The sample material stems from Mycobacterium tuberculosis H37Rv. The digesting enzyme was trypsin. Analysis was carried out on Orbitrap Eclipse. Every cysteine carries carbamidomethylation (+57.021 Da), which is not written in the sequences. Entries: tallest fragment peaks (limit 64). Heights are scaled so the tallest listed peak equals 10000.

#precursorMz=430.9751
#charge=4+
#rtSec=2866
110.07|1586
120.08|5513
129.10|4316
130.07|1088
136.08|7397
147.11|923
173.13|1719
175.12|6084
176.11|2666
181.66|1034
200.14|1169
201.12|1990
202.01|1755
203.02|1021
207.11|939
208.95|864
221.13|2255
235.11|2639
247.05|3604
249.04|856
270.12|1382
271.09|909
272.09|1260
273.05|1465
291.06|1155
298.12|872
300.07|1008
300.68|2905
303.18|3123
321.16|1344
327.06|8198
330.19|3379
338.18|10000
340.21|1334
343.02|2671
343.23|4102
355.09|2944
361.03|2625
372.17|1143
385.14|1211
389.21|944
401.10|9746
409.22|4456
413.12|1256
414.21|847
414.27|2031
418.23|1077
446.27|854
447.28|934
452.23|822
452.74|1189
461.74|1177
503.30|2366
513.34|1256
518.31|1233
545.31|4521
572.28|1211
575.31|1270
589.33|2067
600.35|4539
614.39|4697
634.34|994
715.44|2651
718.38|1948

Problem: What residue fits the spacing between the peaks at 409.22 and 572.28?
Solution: Gap: 163.06 | Match: tyrosine (Y) | Residue mass: 163.06

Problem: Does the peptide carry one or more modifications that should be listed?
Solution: The answer is no.

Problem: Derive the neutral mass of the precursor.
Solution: From (m/z − 1.00728) × 4 we get 1719.871 Da.

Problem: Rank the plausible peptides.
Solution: AKEQQLHSLNYAYR - very high

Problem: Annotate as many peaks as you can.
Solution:
mz,ion
175.12,y1
338.18,y2
409.22,y3
572.28,y4
200.14,b2
418.23,b7^2+
461.74,b8^2+
575.31,b10^2+
321.16,y2-NH3
452.74,b8-H2O^2+
452.23,int(HSLN)
110.07,imm. H
136.08,imm. Y
Looks chimeric with: FTTVAPVK/2 at m/z 431.76, with y1 147.11, y3 343.23, y4 414.27, y5 513.34, y6 614.39, y7 715.44